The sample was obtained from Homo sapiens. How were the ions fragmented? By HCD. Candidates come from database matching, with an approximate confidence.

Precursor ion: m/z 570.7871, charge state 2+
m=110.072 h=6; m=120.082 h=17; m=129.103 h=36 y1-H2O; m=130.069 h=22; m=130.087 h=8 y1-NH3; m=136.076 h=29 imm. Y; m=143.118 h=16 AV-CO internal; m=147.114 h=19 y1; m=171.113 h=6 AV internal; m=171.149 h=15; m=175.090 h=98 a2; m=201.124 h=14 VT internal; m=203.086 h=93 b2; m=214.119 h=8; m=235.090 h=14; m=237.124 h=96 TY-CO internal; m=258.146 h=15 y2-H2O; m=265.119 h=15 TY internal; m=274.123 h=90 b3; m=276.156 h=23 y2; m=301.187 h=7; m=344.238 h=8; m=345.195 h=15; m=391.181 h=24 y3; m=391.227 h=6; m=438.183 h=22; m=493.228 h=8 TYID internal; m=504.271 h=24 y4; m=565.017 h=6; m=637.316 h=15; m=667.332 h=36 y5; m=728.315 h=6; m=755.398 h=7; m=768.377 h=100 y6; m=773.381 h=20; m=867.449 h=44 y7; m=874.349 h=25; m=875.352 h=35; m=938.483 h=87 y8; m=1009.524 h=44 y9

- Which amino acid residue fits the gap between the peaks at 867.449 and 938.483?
  The two peaks differ by 71.034; this matches alanine (A), residue mass 71.037.

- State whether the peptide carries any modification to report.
  No, nothing to report.

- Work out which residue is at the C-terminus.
  K (lysine).

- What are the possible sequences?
  MAAVTYIDEK
ID confidence: 0.99

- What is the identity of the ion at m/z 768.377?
  Ion: y6. m/z: 768.377. Corresponds to the last 6 residues (TYIDEK), charge 1+.

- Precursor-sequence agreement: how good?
  Error +5.6 ppm vs. calculated m/z 570.7839.

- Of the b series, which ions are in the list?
  b2 and b3.